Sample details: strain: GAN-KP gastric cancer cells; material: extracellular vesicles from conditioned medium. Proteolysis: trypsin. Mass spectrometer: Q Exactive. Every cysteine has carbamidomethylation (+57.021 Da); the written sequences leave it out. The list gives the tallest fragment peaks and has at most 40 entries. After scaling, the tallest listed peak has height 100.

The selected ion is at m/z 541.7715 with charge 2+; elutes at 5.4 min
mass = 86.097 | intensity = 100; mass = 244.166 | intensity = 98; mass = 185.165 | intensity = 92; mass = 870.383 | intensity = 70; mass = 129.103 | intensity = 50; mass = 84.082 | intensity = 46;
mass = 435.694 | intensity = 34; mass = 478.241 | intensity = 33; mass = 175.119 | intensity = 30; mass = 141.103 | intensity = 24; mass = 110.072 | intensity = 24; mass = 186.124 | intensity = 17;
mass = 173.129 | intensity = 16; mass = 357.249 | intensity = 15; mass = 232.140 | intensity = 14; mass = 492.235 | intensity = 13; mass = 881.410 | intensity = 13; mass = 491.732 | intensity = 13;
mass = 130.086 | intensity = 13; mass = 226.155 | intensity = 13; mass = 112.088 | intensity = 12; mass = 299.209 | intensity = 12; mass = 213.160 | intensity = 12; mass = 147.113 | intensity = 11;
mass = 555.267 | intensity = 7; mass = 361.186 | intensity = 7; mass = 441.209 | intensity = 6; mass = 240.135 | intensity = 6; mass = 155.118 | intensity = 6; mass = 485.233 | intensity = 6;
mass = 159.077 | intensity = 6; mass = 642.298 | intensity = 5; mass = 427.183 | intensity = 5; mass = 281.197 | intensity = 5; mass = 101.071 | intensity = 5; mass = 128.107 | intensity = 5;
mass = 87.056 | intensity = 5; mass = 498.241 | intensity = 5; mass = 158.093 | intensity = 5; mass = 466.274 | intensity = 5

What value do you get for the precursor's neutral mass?
1081.528 Da. Working: subtract the proton mass 1.00728 from the m/z, then multiply by 2.

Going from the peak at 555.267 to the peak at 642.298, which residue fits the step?
Delta = 87.031; match: serine (S) (residue mass 87.032).

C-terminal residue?
Arginine, i.e. R.

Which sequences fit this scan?
LVGGNSGHEGR, 0.99

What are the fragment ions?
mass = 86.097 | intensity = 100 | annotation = immonium L/I; mass = 244.166 | intensity = 98 | annotation = unknown; mass = 185.165 | intensity = 92 | annotation = a2+; mass = 870.383 | intensity = 70 | annotation = y9+; mass = 129.103 | intensity = 50 | annotation = unknown; mass = 84.082 | intensity = 46 | annotation = unknown;
mass = 435.694 | intensity = 34 | annotation = y9++; mass = 478.241 | intensity = 33 | annotation = unknown; mass = 175.119 | intensity = 30 | annotation = y1+; mass = 141.103 | intensity = 24 | annotation = unknown; mass = 110.072 | intensity = 24 | annotation = immonium H; mass = 186.124 | intensity = 17 | annotation = unknown;
mass = 173.129 | intensity = 16 | annotation = unknown; mass = 357.249 | intensity = 15 | annotation = unknown; mass = 232.140 | intensity = 14 | annotation = y2+; mass = 492.235 | intensity = 13 | annotation = unknown; mass = 881.410 | intensity = 13 | annotation = unknown; mass = 491.732 | intensity = 13 | annotation = unknown;
mass = 130.086 | intensity = 13 | annotation = unknown; mass = 226.155 | intensity = 13 | annotation = unknown; mass = 112.088 | intensity = 12 | annotation = immonium R-NH3; mass = 299.209 | intensity = 12 | annotation = unknown; mass = 213.160 | intensity = 12 | annotation = b2+; mass = 147.113 | intensity = 11 | annotation = unknown;
mass = 555.267 | intensity = 7 | annotation = y5+; mass = 361.186 | intensity = 7 | annotation = y3+; mass = 441.209 | intensity = 6 | annotation = unknown; mass = 240.135 | intensity = 6 | annotation = unknown; mass = 155.118 | intensity = 6 | annotation = unknown; mass = 485.233 | intensity = 6 | annotation = y10++;
mass = 159.077 | intensity = 6 | annotation = unknown; mass = 642.298 | intensity = 5 | annotation = y6+; mass = 427.183 | intensity = 5 | annotation = y9-NH3++; mass = 281.197 | intensity = 5 | annotation = unknown; mass = 101.071 | intensity = 5 | annotation = unknown; mass = 128.107 | intensity = 5 | annotation = unknown;
mass = 87.056 | intensity = 5 | annotation = immonium N; mass = 498.241 | intensity = 5 | annotation = y4+; mass = 158.093 | intensity = 5 | annotation = y1-NH3+; mass = 466.274 | intensity = 5 | annotation = unknown